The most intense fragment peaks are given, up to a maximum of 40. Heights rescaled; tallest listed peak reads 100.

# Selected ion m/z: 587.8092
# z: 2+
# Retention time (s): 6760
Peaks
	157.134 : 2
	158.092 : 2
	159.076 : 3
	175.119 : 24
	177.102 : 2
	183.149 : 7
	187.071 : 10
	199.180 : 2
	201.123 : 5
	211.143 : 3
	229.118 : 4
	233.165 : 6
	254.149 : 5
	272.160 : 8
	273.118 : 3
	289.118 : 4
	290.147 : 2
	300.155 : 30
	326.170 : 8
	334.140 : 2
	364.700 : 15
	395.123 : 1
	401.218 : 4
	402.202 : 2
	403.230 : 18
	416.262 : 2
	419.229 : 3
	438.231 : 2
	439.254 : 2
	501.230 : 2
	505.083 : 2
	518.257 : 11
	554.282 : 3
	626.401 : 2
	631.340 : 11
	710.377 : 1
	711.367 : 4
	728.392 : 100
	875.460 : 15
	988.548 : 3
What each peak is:
* 158.092 = y1-17
* 159.076 = a2
* 175.119 = y1
* 183.149 = internal PL-28
* 187.071 = b2
* 201.123 = internal DL-28
* 211.143 = internal PL
* 229.118 = internal DL
* 272.160 = a3
* 273.118 = y2-17
* 290.147 = y2
* 300.155 = b3
* 326.170 = internal PLD
* 364.700 = y6^2+
* 403.230 = y3
* 438.231 = y7^2+
* 439.254 = internal PLDL
* 501.230 = y4-17
* 518.257 = y4
* 554.282 = internal PLDLD
* 631.340 = y5
* 710.377 = y6-18
* 711.367 = y6-17
* 728.392 = y6
* 875.460 = y7
* 988.548 = y8
Shortlist:
1. ADLFPLDLDR: 99%
Elemental formula: C53H83N13O17
Mass error: +0.7 ppm
Bond coverage: 8 of 9
Protein's organism: Ruegeria pomeroyi

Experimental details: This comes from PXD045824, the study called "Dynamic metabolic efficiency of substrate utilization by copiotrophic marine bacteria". Species listed for the study: Alteromonas macleodii and Ruegeria pomeroyi DSS-3. Protein extracts, tryptic digest; trap and C18 Reprosil-Gold nanoLC column, 190 min formic acid/acetonitrile gradient; Orbitrap Fusion, orbitrap MS1 at 240000 resolution, data-dependent ion-trap MS/MS, label-free. Recorded for this sample: strain: DSS-3; material: cells; medium: acetate. Digest: trypsin. Run on Orbitrap Fusion.